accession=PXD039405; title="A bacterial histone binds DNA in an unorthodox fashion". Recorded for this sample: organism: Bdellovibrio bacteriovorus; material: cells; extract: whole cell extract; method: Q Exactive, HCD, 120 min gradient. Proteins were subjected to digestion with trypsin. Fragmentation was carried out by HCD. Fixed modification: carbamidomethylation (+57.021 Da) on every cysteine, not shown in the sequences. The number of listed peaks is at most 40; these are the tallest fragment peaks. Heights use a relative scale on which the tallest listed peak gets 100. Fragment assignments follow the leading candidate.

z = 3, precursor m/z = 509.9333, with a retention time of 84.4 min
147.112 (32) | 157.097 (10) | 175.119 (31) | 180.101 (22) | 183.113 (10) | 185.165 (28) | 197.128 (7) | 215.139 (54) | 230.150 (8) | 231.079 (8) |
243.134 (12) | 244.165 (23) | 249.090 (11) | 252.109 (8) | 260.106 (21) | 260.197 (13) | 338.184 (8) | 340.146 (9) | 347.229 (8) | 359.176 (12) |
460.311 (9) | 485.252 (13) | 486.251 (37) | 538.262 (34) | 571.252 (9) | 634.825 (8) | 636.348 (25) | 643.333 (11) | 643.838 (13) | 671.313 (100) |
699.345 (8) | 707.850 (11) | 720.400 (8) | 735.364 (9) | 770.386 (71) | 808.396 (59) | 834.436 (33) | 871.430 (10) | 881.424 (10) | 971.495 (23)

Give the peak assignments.
y(1) +K at 147.112, y(2) +L at 260.197, y(3) +S at 347.229, y(4) +L at 460.311, y(6) +ME at 720.400, y(7) +N at 834.436, y(8) +H at 971.495, y(8)^2 at 486.251, y(11)^2 +NSL at 643.333, y(12)^2 +E at 707.850, b(2) +LE at 243.134, b(7) at 808.396, y(11)-NH3^2 at 634.825, y(12)-NH3^2 at 699.345, b(3)-NH3 at 340.146, a(2) at 215.139, HN internal at 252.109, SLH internal at 338.184, y(11)^2 M+1 at 643.838

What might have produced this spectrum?
LENSLHNMELSLK
Confidence: very strong

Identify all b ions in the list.
b2 and b7.